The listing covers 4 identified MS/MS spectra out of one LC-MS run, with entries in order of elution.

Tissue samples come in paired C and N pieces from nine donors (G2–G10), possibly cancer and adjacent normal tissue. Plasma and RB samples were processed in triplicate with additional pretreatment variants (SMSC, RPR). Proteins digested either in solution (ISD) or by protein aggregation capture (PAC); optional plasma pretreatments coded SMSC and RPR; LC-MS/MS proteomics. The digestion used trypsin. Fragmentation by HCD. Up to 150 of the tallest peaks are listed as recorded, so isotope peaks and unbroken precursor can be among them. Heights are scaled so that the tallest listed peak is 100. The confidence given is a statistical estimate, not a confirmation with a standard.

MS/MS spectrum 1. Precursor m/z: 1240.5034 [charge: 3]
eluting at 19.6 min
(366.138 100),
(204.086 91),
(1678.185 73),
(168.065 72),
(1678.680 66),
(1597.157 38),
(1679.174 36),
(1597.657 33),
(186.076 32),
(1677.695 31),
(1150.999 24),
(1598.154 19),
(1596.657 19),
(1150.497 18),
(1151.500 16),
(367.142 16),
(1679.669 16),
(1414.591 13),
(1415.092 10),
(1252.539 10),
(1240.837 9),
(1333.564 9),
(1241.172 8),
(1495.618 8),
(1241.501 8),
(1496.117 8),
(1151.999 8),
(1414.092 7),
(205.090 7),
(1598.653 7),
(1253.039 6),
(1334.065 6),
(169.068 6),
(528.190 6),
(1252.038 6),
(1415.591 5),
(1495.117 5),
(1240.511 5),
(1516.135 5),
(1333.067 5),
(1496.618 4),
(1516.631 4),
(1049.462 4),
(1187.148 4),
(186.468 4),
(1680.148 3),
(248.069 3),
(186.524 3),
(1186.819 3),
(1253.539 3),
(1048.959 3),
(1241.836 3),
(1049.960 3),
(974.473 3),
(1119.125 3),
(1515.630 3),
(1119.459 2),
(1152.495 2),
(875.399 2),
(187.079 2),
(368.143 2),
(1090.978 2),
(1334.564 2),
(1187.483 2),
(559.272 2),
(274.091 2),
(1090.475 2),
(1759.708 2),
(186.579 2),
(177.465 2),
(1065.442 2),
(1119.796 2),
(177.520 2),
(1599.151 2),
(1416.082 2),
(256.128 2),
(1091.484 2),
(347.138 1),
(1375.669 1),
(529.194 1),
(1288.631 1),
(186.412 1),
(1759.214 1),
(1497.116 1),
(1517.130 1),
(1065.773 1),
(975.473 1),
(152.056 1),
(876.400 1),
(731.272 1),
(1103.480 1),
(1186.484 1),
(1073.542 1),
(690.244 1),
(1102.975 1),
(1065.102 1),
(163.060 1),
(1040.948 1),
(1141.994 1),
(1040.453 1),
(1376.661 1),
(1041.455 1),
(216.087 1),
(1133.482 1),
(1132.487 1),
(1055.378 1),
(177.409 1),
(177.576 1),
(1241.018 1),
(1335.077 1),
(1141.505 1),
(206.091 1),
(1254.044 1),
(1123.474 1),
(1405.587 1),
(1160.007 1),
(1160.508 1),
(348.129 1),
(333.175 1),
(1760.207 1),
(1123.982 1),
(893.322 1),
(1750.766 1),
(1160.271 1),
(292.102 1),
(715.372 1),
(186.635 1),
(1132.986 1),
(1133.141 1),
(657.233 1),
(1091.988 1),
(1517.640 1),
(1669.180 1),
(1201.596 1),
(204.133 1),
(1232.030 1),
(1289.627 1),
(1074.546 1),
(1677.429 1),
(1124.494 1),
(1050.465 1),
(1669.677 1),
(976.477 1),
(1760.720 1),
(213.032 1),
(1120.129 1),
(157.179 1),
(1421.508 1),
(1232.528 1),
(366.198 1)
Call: SC[Carbamidomethyl]VC[Carbamidomethyl]TN[Glycan:HexNAc4Hex5]SSQVVC[Carbamidomethyl]RPEEGK
P(correct): 0.90
Mods: carbamidomethylation on C2, carbamidomethylation on C4, an N-glycan of composition HexNAc4Hex5 on N6 and carbamidomethylation on C12; Precursor mass error: -0.5 ppm; Neutral mass: 3718.488 Da; Order taken from the database: S1-C2, C4-N6, S8-Q9, C12-R13, P14-K18
Annotation:
  168.07 HexNAc-2H2O
  169.07 HexNAc-2H2O 13C
  186.08 HexNAc-H2O
  204.09 HexNAc
  205.09 HexNAc 13C
  206.09 HexNAc 13C2
  248.07 b2
  347.14 b3
  366.14 HexHexNAc
  367.14 HexHexNAc 13C
  368.14 HexHexNAc 13C2
  528.19 Hex2HexNAc
  529.19 Hex2HexNAc 13C
  559.27 y5
  875.40 y7
  876.40 y7 13C
  974.47 y8
  975.47 y8 13C
  976.48 y8 13C2
  1048.96 Y0^2+
  1049.46 Y0^2+ 13C
  1049.96 Y0^2+ 13C2
  1050.47 Y0^2+ 13C3
  1073.54 y9
  1074.55 y9 13C
  1150.50 Y1^2+
  1151.00 Y1^2+ 13C
  1151.50 Y1^2+ 13C2
  1152.00 Y1^2+ 13C3
  1240.51 p^3+
  1240.84 p^3+ 13C
  1241.17 p^3+ 13C2
  1241.50 p^3+ 13C3
  1252.04 Y2^2+
  1252.54 Y2^2+ 13C
  1253.04 Y2^2+ 13C2
  1253.54 Y2^2+ 13C3
  1288.63 y11
  1289.63 y11 13C
  1333.07 Y3^2+
  1333.56 Y3^2+ 13C
  1334.07 Y3^2+ 13C2
  1334.56 Y3^2+ 13C3
  1375.67 y12
  1376.66 y12 13C
  1414.09 Y4^2+
  1414.59 Y4^2+ 13C
  1415.09 Y4^2+ 13C2
  1415.59 Y4^2+ 13C3
  1495.12 Y5^2+
  1495.62 Y5^2+ 13C
  1496.12 Y5^2+ 13C2
  1496.62 Y5^2+ 13C3

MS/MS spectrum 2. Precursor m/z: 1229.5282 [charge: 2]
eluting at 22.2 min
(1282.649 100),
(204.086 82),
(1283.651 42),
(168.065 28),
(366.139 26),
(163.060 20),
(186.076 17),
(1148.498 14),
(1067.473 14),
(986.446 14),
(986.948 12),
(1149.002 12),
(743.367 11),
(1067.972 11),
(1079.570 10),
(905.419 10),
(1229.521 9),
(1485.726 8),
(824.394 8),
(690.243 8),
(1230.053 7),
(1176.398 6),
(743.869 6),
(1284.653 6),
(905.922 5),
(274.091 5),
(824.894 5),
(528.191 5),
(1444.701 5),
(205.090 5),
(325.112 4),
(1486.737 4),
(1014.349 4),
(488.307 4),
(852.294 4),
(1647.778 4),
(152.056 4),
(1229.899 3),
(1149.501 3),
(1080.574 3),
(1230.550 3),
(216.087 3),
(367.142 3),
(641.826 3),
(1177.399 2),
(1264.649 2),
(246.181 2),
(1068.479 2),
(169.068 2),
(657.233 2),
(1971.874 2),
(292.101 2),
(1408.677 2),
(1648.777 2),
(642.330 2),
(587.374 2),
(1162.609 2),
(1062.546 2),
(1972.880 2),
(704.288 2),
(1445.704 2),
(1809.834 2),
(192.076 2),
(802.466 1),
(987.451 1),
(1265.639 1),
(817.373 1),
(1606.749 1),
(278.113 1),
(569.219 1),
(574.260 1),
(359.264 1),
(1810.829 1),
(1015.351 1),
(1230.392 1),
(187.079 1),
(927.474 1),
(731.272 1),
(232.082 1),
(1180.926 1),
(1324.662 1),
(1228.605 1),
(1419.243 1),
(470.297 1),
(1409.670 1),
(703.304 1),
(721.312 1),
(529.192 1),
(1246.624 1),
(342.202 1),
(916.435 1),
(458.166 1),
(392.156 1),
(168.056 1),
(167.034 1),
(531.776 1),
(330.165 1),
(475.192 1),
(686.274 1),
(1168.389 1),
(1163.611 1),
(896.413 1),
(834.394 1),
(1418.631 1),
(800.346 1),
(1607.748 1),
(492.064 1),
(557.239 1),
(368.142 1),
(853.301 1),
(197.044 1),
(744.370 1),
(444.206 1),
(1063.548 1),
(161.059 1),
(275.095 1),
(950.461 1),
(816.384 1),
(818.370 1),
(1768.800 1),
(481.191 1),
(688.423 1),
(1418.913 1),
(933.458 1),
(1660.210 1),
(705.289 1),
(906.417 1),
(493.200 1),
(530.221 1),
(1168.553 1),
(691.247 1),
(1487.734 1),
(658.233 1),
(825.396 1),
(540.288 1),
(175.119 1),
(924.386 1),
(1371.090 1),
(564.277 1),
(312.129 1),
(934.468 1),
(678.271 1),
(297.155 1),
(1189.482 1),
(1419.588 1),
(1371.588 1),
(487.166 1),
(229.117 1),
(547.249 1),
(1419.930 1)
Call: YNNTVEIVK plus an N-glycan near 1378 Da; its composition is open
P(correct): 0.90
Neutral mass: 2457.042 Da
Annotation:
  168.07 HexNAc-2H2O
  169.07 HexNAc-2H2O 13C
  186.08 HexNAc-H2O
  187.08 HexNAc-H2O 13C
  204.09 HexNAc
  205.09 HexNAc 13C
  229.12 internal-VE
  246.18 y2
  278.11 b2
  330.17 internal-TVE
  342.20 internal-VEI
  359.26 y3
  366.14 HexHexNAc
  367.14 HexHexNAc 13C
  368.14 HexHexNAc 13C2
  444.21 internal-NTVE
  470.30 y4-H2O
  488.31 y4
  528.19 Hex2HexNAc
  529.19 Hex2HexNAc 13C
  574.26 b5-H2O
  587.37 y5
  641.83 Y1^2+
  642.33 Y1^2+ 13C
  704.29 b6-NH3
  705.29 b6-NH3 13C
  743.37 Y2^2+
  743.87 Y2^2+ 13C
  744.37 Y2^2+ 13C2
  802.47 y7
  817.37 b7-NH3
  818.37 b7-NH3 13C
  824.39 Y3^2+
  824.89 Y3^2+ 13C
  825.40 Y3^2+ 13C2
  905.42 Y4^2+
  905.92 Y4^2+ 13C
  906.42 Y4^2+ 13C2
  986.45 Y5^2+
  986.95 Y5^2+ 13C
  987.45 Y5^2+ 13C2
  1079.57 Y0
  1080.57 Y0 13C
  1229.52 p^2+
  1282.65 Y1
  1283.65 Y1 13C
  1284.65 Y1 13C2
  1485.73 Y2
  1486.74 Y2 13C
  1487.73 Y2 13C2
  1647.78 Y3
  1648.78 Y3 13C
  1809.83 Y4
  1810.83 Y4 13C
  1971.87 Y5
  1972.88 Y5 13C

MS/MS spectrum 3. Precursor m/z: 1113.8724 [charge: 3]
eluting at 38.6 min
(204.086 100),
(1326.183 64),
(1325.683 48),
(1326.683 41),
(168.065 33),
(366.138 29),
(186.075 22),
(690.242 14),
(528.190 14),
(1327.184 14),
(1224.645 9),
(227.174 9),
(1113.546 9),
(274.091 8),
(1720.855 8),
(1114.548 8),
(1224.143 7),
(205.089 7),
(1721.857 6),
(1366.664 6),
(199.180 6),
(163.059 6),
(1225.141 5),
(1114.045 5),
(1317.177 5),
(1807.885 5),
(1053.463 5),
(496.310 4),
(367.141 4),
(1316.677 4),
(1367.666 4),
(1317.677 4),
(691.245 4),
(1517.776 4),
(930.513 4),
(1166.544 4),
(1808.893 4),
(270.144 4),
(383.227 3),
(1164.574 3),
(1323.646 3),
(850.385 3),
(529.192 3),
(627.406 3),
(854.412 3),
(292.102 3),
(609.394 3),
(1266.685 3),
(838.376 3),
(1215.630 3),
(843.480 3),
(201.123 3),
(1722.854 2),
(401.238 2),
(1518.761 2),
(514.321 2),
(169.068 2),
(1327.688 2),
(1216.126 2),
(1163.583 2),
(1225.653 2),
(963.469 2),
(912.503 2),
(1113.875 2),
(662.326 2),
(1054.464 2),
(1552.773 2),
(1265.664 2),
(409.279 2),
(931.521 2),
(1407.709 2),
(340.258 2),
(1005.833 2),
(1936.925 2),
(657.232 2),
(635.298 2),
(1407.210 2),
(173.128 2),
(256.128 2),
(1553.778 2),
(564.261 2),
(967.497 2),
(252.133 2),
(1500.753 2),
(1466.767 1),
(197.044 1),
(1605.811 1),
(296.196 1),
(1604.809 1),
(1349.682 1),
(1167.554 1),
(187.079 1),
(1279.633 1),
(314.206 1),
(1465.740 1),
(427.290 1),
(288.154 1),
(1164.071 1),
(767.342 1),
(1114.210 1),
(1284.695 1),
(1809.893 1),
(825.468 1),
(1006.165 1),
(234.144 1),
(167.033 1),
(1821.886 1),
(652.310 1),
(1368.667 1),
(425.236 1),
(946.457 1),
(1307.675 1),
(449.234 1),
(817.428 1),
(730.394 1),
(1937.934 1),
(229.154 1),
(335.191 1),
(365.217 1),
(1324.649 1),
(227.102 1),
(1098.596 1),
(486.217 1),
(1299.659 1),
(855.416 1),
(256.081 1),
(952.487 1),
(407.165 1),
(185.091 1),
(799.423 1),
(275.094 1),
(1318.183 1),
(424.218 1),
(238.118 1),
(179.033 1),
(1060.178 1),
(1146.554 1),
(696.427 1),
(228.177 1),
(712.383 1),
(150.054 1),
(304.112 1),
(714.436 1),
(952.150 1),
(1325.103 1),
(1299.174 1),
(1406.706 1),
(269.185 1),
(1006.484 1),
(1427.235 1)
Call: LLISSLSESPASVSILSQADNTSK carrying about 892 Da of N-glycan of unsettled composition
P(correct): 0.90
Neutral mass: 3338.595 Da
Annotation:
  168.07 HexNAc-2H2O
  169.07 HexNAc-2H2O 13C
  173.13 internal-IS-CO
  185.09 internal-SP
  186.08 HexNAc-H2O
  187.08 HexNAc-H2O 13C
  199.18 a2
  201.12 internal-IS
  204.09 HexNAc
  205.09 HexNAc 13C
  227.17 b2
  228.18 b2 13C
  234.14 y2
  238.12 internal-SPA-H2O
  256.13 internal-SPA
  270.14 internal-ISS-H2O
  288.15 internal-ISS
  296.20 internal-LIS-H2O
  304.11 internal-SES
  314.21 internal-LIS
  335.19 y3
  340.26 b3
  366.14 HexHexNAc
  367.14 HexHexNAc 13C
  401.24 internal-LISS
  409.28 b4-H2O
  427.29 b4
  449.23 y4
  496.31 b5-H2O
  514.32 b5
  528.19 Hex2HexNAc
  529.19 Hex2HexNAc 13C
  564.26 y5
  609.39 b6-H2O
  627.41 b6
  635.30 y6
  696.43 b7-H2O
  714.44 b7
  825.47 b8-H2O
  843.48 b8
  850.39 y8
  912.50 b9-H2O
  930.51 b9
  931.52 b9 13C
  963.47 y9
  1005.83 Y3^3+
  1006.17 Y3^3+ 13C
  1098.60 b11
  1113.88 p^3+
  1114.21 p^3+ 13C
  1146.55 y11-NH3
  1163.58 y11
  1224.14 Y0^2+
  1224.65 Y0^2+ 13C
  1225.14 Y0^2+ 13C2
  1225.65 Y0^2+ 13C3
  1266.69 b13-H2O
  1284.70 b13
  1325.68 Y1^2+
  1326.18 Y1^2+ 13C
  1326.68 Y1^2+ 13C2
  1327.18 Y1^2+ 13C3
  1349.68 y13
  1500.75 y15-NH3
  1517.78 y15
  1604.81 y16
  1605.81 y16 13C

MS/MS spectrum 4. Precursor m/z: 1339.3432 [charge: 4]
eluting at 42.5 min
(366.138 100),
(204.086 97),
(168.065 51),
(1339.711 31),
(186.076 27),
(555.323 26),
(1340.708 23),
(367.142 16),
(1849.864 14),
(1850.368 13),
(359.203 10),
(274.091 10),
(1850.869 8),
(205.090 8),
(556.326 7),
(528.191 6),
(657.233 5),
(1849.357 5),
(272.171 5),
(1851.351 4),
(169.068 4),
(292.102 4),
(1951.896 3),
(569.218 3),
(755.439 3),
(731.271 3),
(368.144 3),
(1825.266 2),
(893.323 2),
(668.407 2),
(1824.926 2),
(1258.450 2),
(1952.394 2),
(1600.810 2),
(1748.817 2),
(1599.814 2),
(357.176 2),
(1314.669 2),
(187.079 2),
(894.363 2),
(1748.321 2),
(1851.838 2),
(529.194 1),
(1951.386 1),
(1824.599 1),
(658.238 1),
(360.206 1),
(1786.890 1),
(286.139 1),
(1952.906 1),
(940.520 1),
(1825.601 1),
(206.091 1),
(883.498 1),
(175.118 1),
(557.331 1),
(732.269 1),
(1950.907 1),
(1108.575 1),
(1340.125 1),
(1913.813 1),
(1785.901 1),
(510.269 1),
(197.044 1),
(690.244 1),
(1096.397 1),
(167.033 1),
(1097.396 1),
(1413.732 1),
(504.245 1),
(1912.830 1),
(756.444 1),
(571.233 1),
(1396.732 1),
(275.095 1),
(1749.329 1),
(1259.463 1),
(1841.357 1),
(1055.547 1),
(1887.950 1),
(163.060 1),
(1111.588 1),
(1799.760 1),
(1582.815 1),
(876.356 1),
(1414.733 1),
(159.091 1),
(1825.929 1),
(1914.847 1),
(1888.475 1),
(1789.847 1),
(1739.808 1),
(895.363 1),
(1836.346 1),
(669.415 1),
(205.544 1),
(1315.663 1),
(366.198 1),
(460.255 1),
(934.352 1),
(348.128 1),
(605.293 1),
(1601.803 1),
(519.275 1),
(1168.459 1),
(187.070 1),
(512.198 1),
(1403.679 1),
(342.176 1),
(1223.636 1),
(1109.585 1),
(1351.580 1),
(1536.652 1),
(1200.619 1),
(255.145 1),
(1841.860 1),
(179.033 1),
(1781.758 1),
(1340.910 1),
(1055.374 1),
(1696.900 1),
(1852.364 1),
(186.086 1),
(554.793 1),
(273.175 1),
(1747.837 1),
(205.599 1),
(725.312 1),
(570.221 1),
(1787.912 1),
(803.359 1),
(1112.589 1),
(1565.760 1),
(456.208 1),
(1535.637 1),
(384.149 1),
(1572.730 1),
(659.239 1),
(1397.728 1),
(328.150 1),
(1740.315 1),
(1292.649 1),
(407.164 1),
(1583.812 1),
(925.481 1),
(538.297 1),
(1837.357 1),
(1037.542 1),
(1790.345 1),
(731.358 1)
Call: DAVAFTC[Carbamidomethyl]EPETQDATYLWWVNNQSLPVSPR carrying about 1858 Da of N-glycan of unsettled composition, taking the precursor as the M+2 isotope peak
P(correct): 0.90
Neutral mass: 5353.344 Da
Annotation:
  168.07 HexNAc-2H2O
  169.07 HexNAc-2H2O 13C
  175.12 y1
  186.08 HexNAc-H2O
  187.07 internal-DA
  187.08 HexNAc-H2O 13C
  204.09 HexNAc
  205.09 HexNAc 13C
  206.09 HexNAc 13C2
  272.17 y2
  273.18 y2 13C
  286.14 b3
  328.15 internal-PET
  357.18 b4
  359.20 y3
  360.21 y3 13C
  366.14 HexHexNAc
  367.14 HexHexNAc 13C
  368.14 HexHexNAc 13C2
  456.21 internal-PETQ
  504.25 b5
  528.19 Hex2HexNAc
  529.19 Hex2HexNAc 13C
  555.32 y5
  556.33 y5 13C
  557.33 y5 13C2
  571.23 internal-PETQD
  668.41 y6
  669.42 y6 13C
  755.44 y7
  756.44 y7 13C
  883.50 y8
  894.36 b8
  895.36 b8 13C
  1396.73 y12
  1397.73 y12 13C
  1849.36 Y1^2+
  1849.86 Y1^2+ 13C
  1850.37 Y1^2+ 13C2
  1850.87 Y1^2+ 13C3
  1912.83 b17
  1950.91 Y2^2+